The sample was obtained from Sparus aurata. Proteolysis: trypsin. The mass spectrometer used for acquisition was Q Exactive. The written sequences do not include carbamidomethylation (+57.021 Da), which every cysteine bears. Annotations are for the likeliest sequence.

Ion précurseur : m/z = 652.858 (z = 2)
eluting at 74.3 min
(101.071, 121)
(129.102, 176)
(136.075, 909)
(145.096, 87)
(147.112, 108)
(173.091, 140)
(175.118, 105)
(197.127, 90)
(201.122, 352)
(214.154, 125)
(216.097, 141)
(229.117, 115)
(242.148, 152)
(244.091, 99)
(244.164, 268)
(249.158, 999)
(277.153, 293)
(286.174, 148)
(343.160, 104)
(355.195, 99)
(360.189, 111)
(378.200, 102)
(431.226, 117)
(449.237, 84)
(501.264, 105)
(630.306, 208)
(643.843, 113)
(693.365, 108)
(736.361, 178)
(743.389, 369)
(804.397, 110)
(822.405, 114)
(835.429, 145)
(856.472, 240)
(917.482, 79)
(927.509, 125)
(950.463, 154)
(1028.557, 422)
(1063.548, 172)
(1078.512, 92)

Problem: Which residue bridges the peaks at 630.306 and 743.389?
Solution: It works out to 113.083, which fits leucine or isoleucine (L/I) (residue mass 113.084).

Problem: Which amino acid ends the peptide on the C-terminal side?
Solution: It is lysine (K).

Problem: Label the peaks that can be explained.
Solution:
* 147.11 = y1
* 244.16 = y2
* 501.26 = y4
* 630.31 = y5
* 743.39 = y6
* 856.47 = y7
* 927.51 = y8
* 1028.56 = y9
* 277.15 = b2
* 378.20 = b3
* 449.24 = b4
* 129.10 = y1-H2O
* 355.20 = y3-NH3
* 360.19 = b3-H2O
* 431.23 = b4-H2O
* 249.16 = a2
* 643.84 = precursor-H2O^2
* 145.10 = internal TA-CO
* 173.09 = internal TA
* 286.17 = internal ITA
* 101.07 = imm(Q)
* 136.08 = imm(Y)

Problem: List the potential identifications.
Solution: YITAIIEEQPK [99%]
Probably co-isolated: DINEVMNSGLSK, 2+, precursor 653.82. Ions: b2 229.12, b3 343.16, y7 736.36, y8 835.43, y10 1078.51